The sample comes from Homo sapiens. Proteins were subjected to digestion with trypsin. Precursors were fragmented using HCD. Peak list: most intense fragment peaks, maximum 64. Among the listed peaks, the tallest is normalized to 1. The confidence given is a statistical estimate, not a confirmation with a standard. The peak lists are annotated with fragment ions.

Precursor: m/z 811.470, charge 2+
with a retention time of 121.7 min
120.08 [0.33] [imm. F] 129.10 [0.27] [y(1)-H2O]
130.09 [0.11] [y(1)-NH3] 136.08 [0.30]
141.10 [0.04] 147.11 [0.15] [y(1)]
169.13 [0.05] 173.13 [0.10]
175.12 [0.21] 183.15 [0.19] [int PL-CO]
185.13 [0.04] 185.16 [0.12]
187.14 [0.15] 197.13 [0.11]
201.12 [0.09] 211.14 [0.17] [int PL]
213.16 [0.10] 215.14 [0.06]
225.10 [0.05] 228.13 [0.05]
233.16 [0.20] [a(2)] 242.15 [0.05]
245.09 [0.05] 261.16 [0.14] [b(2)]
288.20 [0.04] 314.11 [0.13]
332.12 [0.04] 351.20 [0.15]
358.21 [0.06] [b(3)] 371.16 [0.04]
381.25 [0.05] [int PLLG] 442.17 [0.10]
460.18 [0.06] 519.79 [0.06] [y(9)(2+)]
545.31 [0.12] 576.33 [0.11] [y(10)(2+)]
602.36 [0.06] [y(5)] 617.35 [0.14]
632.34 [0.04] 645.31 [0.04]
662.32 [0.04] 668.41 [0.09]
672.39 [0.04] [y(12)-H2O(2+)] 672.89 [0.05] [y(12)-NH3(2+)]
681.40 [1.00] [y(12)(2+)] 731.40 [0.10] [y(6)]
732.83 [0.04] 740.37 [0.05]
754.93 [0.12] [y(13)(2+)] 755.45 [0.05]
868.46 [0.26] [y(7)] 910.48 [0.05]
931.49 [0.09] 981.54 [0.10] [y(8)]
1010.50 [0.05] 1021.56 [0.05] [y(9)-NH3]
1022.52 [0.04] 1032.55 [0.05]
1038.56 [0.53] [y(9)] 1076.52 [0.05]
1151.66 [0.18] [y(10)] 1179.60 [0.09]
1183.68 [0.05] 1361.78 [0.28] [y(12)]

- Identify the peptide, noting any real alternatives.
  IFPLLGLHEEGLRK, probability 0.99

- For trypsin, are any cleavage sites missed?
  1: after R13.

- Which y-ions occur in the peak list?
  y1, y5, y6, y7, y8, y9, y10, y12 and y13.

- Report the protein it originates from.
  Conserved oligomeric Golgi complex subunit 4 (COG4, Q9H9E3), residues 221 to 234.